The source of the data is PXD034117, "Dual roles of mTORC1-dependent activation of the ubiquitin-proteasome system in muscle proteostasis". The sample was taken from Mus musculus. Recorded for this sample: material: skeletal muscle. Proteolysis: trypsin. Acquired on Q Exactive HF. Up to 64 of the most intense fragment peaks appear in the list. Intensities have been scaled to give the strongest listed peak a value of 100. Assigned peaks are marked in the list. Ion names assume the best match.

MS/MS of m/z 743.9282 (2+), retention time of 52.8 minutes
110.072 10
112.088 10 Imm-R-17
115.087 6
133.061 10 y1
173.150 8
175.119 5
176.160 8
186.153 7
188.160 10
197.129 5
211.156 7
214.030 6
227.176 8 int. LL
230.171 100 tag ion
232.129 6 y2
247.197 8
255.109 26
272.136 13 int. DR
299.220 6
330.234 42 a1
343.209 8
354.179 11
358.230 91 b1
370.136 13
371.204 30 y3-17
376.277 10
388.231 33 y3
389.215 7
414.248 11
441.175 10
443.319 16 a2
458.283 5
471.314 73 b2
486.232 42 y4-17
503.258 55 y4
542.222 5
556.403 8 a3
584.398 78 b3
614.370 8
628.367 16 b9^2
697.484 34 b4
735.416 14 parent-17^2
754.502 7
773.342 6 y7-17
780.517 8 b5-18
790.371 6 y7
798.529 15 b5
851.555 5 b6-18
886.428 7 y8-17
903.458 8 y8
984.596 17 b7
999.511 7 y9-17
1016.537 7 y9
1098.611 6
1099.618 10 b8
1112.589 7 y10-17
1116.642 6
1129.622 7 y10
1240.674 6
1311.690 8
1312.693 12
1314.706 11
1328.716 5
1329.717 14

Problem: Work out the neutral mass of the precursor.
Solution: Subtract 1.00728 from the m/z and multiply the result by 2: 1485.842 Da.

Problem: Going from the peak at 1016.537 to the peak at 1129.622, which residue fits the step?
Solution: Gap 113.085: leucine or isoleucine (L/I), residue mass 113.084.

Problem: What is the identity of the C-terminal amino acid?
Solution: Asparagine, written N.

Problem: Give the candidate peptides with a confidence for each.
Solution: [+229.1629]-QLLLTADDRVN (prob. 99%)

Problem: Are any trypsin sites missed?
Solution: The sequence shows 1: after R9.